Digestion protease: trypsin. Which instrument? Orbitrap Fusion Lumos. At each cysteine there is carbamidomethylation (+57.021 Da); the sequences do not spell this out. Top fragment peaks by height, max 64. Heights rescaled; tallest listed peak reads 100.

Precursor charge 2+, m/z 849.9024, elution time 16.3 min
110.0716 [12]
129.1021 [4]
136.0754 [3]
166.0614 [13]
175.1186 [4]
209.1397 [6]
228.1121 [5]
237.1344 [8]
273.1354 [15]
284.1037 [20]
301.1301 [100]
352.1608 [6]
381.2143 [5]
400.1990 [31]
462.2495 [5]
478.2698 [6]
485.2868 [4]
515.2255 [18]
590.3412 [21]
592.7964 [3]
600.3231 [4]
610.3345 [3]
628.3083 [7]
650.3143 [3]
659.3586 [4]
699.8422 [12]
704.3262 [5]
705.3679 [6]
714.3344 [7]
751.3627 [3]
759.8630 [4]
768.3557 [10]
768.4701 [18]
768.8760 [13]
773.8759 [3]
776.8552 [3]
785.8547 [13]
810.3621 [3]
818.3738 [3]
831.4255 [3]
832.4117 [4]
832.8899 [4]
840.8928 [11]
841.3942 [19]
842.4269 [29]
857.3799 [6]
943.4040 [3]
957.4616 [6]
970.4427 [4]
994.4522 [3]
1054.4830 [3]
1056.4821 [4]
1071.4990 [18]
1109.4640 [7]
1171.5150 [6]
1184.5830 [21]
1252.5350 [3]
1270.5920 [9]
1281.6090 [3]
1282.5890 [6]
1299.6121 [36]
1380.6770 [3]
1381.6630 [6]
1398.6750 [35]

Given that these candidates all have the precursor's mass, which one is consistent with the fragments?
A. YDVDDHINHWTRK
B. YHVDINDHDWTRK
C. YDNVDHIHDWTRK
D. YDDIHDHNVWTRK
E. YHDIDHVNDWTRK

B, which is YHVDINDHDWTRK. How many b and y ions does each candidate match? 3 for A, 18 for B, 7 for C, 3 for D and 8 for E.

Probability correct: 99%
Ions assigned:
y4: 590.3412
y5: 705.3679
y6: 842.4269
y7: 957.4616
y8: 1071.4990
y9: 1184.5830
y9^2: 592.7964
y10: 1299.6121
y10^2: 650.3143
y11: 1398.6750
y11^2: 699.8422
b2: 301.1301
b3: 400.1990
b4: 515.2255
b5: 628.3083
b7: 857.3799
b9: 1109.4640
b12^2: 776.8552
y1-18: 129.1021
y8-17: 1054.4830
y10-18: 1281.6090
y10-17: 1282.5890
y11-18: 1380.6770
y11-17: 1381.6630
y12-17^2: 759.8630
a2: 273.1354
parent-18^2: 840.8928
parent-17^2: 841.3942
internal HV-28: 209.1397
internal HV: 237.1344
internal HVD: 352.1608
imm. H: 110.0716
imm. Y: 136.0754